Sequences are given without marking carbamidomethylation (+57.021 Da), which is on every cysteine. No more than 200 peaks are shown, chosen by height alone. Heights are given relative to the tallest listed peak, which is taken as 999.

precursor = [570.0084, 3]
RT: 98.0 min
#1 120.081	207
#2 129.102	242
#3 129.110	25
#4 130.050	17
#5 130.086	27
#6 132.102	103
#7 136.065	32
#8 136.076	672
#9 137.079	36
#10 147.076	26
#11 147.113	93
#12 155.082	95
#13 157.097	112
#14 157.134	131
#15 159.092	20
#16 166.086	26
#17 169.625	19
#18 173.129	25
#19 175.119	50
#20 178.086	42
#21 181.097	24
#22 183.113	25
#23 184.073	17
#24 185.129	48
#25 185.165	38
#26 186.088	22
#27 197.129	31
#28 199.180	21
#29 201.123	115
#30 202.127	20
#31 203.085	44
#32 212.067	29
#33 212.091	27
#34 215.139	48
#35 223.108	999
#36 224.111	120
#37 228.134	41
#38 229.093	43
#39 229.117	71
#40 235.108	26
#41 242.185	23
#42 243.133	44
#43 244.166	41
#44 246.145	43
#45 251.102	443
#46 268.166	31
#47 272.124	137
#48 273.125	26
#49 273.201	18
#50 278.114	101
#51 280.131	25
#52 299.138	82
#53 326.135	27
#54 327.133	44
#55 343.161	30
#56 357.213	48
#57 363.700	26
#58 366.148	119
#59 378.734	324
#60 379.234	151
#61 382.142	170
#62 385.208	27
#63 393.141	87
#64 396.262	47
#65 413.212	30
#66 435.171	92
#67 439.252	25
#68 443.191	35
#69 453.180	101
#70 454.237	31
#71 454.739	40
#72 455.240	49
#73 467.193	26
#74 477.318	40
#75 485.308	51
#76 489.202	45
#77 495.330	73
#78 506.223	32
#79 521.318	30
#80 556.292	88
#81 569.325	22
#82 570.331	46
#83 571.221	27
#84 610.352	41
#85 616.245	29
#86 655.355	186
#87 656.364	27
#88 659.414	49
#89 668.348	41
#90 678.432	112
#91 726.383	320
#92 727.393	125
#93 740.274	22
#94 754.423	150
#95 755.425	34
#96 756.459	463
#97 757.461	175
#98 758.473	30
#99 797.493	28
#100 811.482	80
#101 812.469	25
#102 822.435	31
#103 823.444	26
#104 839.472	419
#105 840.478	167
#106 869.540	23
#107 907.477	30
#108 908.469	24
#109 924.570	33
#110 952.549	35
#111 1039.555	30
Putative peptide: [Carbamyl]-LLRDQGIIPGIKVDK - moderate
Measured neutral mass: 1707.003 Da
Fragment assignments:
- 129.102: a1
- 130.086: y1-NH3
- 147.113: y1
- 157.097: b1
- 242.185: a2
- 268.166: internal IPG
- 363.700: b6 2+
- 378.734: y7 2+
- 379.234: y7 2+ M+1
- 396.262: internal PGIK
- 495.330: internal PGIKV
- 610.352: b11 2+
- 659.414: y6
- 726.383: b6
- 727.393: b6 M+1
- 756.459: y7
- 757.461: y7 M+1
- 811.482: a7
- 822.435: b7-NH3
- 823.444: b7-NH3 M+1
- 839.472: b7
- 840.478: b7 M+1
- 869.540: y8
- 952.549: b8

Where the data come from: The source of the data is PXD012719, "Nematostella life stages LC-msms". The sample was taken from Nematostella vectensis. The proteins underwent trypsin digestion. Precursors were fragmented using HCD; instrument: Q Exactive.